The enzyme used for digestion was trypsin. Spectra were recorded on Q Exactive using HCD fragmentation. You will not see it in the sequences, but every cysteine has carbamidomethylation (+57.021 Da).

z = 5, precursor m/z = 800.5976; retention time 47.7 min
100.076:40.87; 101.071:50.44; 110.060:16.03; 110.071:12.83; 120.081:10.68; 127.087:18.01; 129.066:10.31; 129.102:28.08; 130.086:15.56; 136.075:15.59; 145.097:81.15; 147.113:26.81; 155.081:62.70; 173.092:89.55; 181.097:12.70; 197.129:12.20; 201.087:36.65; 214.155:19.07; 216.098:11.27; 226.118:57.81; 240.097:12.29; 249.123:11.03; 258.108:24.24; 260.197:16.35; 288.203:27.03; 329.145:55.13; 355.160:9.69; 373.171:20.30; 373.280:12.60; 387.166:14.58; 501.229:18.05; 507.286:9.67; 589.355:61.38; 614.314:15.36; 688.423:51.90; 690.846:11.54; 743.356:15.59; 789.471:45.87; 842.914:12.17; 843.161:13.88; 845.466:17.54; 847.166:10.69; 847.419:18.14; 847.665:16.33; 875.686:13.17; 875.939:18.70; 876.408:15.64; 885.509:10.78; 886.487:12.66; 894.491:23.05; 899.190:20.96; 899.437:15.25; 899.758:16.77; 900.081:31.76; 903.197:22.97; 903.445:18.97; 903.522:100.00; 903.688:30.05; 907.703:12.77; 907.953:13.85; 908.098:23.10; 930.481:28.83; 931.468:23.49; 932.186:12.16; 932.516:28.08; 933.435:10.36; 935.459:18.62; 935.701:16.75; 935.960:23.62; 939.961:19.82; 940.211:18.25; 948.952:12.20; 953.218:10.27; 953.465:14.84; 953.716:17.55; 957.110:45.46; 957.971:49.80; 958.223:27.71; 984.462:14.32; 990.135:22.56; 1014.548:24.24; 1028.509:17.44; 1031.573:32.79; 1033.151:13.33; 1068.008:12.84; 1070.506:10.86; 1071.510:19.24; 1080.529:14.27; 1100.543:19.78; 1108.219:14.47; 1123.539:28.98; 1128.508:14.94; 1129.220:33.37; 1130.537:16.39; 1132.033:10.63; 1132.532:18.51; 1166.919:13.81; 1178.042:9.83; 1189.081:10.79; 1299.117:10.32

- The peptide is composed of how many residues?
  It contains 36 residues.

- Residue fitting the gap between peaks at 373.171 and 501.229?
  That is a gap of 128.058, so it matches glutamine (Q) (residue mass 128.059).

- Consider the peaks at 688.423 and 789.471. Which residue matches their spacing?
  The gap is 101.048, which matches threonine (T), residue mass 101.048.

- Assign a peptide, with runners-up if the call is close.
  {"ATAEQISSQTGNKVHAIQCDVRDPDM[Oxidation]VQNTVSELIK": "99%"}

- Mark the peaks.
  - imm Q, 101.07
- imm H, 110.07
- y1-H2O, 129.10
- y1-NH3, 130.09
- a2, 145.10
- y1, 147.11
- b2-H2O, 155.08
- b2, 173.09
- int(AE), 201.09
- int(SQ), 216.10
- b3-H2O, 226.12
- int(EQ-H2O), 240.10
- int(EQ), 258.11
- y2, 260.20
- int(AEQ), 329.15
- b4-H2O, 355.16
- b4, 373.17
- y3, 373.28
- b5, 501.23
- y9-H2O++, 507.29
- y5, 589.36
- b6, 614.31
- y6, 688.42
- y7, 789.47
- y8-H2O, 885.51
- y8-NH3, 886.49
- b25+++, 908.10
- y16++, 930.48
- b26+++, 957.11
- b27+++, 990.14
- y9-NH3, 1014.55
- y27+++, 1028.51
- y9, 1031.57
- y18++, 1068.01
- b20++, 1070.51
- y30+++, 1129.22
- y19++, 1132.03
- y19++ iso1, 1132.53
- y31+++, 1166.92
- b22-H2O++, 1189.08